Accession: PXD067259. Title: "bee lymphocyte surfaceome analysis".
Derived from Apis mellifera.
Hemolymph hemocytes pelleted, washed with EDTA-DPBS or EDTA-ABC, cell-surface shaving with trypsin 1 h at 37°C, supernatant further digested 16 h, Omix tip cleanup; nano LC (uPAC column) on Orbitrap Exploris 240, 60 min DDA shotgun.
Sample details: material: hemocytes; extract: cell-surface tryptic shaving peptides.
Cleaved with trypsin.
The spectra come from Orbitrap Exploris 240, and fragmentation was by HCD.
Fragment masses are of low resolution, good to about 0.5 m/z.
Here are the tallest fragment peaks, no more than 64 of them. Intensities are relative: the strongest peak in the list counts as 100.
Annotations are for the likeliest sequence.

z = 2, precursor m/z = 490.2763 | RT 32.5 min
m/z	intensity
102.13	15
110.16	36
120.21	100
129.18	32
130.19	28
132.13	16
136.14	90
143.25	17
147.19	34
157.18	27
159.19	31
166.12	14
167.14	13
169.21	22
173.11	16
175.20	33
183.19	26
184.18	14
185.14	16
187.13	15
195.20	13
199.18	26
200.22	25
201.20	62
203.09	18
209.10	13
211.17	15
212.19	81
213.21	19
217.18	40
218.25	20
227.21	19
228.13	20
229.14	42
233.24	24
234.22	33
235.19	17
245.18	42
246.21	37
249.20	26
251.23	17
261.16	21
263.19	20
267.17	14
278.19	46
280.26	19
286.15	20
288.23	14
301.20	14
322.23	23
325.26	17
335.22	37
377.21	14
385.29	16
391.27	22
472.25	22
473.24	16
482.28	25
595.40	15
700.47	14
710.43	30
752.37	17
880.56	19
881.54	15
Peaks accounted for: 120.21 is immonium F, 129.18 is a_2, 147.19 is y_1, 157.18 is b_2, 217.18 is y_2-NH3, 234.22 is y_2, 335.22 is y_3, 385.29 is b_4, 482.28 is y_4, 595.40 is y_5, 710.43 is y_6, 880.56 is y_8
Interpretation: VGIDIFTSK, confident
Calculated monoisotopic mass: 978.5386 Da; Explained intensity: 24%; Bond coverage: 8 of 8; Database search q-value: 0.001; Taxon: Apis mellifera; Termini: one end was not made by the enzyme; Order not shown by the fragments: none